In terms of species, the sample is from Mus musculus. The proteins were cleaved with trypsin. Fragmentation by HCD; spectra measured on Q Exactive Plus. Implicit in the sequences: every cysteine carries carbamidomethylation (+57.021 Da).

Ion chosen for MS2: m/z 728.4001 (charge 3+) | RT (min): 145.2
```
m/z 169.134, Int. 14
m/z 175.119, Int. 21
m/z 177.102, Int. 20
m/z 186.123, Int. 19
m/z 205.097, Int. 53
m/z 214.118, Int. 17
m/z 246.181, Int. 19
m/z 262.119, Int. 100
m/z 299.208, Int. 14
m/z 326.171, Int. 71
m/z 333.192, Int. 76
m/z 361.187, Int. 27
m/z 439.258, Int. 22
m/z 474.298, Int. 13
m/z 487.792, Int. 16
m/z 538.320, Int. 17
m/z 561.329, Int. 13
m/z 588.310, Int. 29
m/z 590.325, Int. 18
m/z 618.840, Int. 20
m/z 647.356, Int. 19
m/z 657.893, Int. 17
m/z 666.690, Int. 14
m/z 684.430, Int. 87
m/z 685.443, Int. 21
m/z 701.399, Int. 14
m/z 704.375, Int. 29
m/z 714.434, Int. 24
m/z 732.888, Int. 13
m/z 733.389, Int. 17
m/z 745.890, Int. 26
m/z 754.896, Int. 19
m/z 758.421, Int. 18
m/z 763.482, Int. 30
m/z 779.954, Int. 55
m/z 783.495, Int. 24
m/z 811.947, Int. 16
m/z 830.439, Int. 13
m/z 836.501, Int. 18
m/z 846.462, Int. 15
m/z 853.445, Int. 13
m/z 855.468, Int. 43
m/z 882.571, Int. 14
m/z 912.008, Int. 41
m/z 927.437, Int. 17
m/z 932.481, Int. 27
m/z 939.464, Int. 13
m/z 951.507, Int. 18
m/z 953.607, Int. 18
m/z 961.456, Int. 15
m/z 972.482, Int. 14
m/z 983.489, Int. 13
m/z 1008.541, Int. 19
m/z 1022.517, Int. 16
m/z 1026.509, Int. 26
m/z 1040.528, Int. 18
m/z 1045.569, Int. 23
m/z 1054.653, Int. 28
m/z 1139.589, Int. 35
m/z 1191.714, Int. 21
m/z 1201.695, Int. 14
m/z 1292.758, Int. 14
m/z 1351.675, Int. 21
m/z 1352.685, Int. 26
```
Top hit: FGGVLSCGLTHTAVVPLDLVK
Confidence: firm
Modifications: only the fixed ones
Precursor mass error: -1.6 ppm
Explained intensity: 47%
Bond coverage: 13 of 20
Protein match: Solute carrier family 25 member 3 (Slc25a3, Q8VEM8)
Interpreted peaks:
m/z 246.181: y2
m/z 474.298: y4
m/z 684.430: y6
m/z 783.495: y7
m/z 882.571: y8
m/z 953.607: y9
m/z 1054.653: y10
m/z 1191.714: y11
m/z 1292.758: y12
m/z 811.947: y15++
m/z 912.008: y17++
m/z 205.097: b2
m/z 262.119: b3
m/z 361.187: b4
m/z 855.468: b17++
m/z 846.462: b17-H2O++
m/z 177.102: a2
m/z 333.192: a4
m/z 214.118: int(GGV)
m/z 326.171: int(PLD)
m/z 439.258: int(PLDL)
m/z 538.320: int(PLDLV)